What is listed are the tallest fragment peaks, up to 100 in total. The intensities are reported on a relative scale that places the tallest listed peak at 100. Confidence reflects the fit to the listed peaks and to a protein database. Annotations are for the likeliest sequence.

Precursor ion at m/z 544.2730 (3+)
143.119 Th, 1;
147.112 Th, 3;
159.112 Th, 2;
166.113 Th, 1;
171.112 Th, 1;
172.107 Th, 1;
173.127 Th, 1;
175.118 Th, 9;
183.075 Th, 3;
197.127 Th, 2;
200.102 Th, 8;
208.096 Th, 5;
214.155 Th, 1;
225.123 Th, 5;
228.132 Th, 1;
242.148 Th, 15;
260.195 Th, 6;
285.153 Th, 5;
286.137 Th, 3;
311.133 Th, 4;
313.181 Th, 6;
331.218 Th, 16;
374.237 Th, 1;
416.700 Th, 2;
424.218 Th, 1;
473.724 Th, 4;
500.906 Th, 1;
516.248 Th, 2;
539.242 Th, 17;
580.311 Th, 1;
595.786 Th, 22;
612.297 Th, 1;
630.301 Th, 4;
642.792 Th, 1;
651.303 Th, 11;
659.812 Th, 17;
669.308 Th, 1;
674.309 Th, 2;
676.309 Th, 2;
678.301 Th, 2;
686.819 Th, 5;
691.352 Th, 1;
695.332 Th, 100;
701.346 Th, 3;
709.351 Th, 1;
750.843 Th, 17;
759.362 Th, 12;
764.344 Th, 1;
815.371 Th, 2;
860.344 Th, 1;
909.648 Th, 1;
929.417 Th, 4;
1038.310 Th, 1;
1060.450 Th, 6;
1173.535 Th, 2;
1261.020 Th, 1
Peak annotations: {"166.113": "y2++", "172.107": "QA-CO internal", "175.118": "y1+", "200.102": "QA internal", "214.155": "a2+", "225.123": "b2-NH3+", "242.148": "b2+", "313.181": "b3+", "331.218": "y2+", "416.700": "y7++", "424.218": "b4-NH3+", "473.724": "y8++", "516.248": "y4-NH3+", "539.242": "y9++", "595.786": "y10++", "651.303": "y11-NH3++", "659.812": "y11++", "686.819": "y12-NH3++", "695.332": "y12++", "750.843": "y13-NH3++", "759.362": "y13++", "815.371": "y7-NH3+", "929.417": "y8-NH3+", "1060.450": "y9-NH3+", "1173.535": "y10-NH3+"}
Peptide candidates:
1. LQAQLMNNANSDRR (almost certain)
Elemental formula: C64H111N25O23S; Theoretical neutral mass: 1629.8005 Da; Precursor error: -2.1 ppm; Matched intensity: 81%; Backbone bonds with an ion: 9 of 13; Precursor neutral mass: 1629.797 Da

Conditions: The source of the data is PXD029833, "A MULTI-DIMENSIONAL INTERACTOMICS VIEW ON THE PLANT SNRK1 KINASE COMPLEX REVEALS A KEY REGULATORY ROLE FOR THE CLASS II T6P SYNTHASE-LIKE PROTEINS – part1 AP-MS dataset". Biological source: Arabidopsis thaliana. Digested with trypsin.